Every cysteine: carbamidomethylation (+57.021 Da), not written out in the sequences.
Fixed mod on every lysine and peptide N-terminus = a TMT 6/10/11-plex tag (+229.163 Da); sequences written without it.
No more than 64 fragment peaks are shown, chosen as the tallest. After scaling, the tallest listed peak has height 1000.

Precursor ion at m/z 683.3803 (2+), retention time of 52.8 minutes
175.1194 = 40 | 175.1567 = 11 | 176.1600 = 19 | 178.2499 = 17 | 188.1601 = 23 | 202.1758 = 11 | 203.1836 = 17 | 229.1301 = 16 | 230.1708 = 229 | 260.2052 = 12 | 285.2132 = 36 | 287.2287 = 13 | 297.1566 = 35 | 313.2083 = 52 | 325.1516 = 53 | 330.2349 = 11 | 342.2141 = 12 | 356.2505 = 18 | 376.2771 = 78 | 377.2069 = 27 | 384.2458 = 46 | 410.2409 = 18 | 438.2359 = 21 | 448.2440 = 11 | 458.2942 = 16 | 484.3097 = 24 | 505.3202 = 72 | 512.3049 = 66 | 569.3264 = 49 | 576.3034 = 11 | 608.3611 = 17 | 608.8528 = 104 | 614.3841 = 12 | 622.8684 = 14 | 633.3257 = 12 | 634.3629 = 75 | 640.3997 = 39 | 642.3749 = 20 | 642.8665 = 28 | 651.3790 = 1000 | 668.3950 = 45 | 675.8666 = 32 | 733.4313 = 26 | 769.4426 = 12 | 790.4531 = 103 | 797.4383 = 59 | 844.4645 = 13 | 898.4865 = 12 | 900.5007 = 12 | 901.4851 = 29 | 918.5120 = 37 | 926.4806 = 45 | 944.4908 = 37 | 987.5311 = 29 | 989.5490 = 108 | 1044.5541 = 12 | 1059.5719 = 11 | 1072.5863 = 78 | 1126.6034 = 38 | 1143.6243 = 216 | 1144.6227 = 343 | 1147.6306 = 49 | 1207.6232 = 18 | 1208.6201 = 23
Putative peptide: M[+15.9949]AQGVEEK
Confidence: 0.99
PTMs: oxidation on M1
Chemical formula: C52[13C]8H102N12[15N]2O19S
Calculated mass: 1364.7375 Da
Precursor error: +6.2 ppm
Bond coverage: 7 of 7
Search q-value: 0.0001
From protein: N5-carboxyaminoimidazole ribonucleotide mutase (purE, B8FNZ9)
Measured neutral mass: 1364.746 Da
Order taken from the database: none
Annotation: 230.1708 (whole tag), 376.2771 (y1+), 377.2069 (b1+), 384.2458 (b2-CH4SO+), 448.2440 (b2+), 505.3202 (y2+), 512.3049 (b3-CH4SO+), 569.3264 (b4-CH4SO+), 576.3034 (b3+), 633.3257 (b4+), 634.3629 (y3+), 651.3790 (prec-CH4SO++), 668.3950 (b5-CH4SO+), 733.4313 (y4+), 790.4531 (y5+), 797.4383 (b6-CH4SO+), 900.5007 (y6-H2O+), 901.4851 (y6-NH3+), 918.5120 (y6+), 926.4806 (b7-CH4SO+), 989.5490 (y7+)

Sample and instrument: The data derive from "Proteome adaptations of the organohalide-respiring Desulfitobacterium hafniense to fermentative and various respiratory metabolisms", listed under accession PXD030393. organism=Desulfitobacterium hafniense DCB-2. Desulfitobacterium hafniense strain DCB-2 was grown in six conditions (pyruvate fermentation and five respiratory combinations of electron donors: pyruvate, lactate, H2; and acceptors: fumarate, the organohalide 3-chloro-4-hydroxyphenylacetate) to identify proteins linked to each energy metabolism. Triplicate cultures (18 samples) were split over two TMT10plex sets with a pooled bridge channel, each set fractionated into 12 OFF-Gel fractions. Conditions of this sample: strain: DCB-2; material: cells; extract: OFF-Gel peptide fraction; fraction: 01. Protease used: trypsin. Instrument: Orbitrap Fusion Lumos; fragmentation: HCD.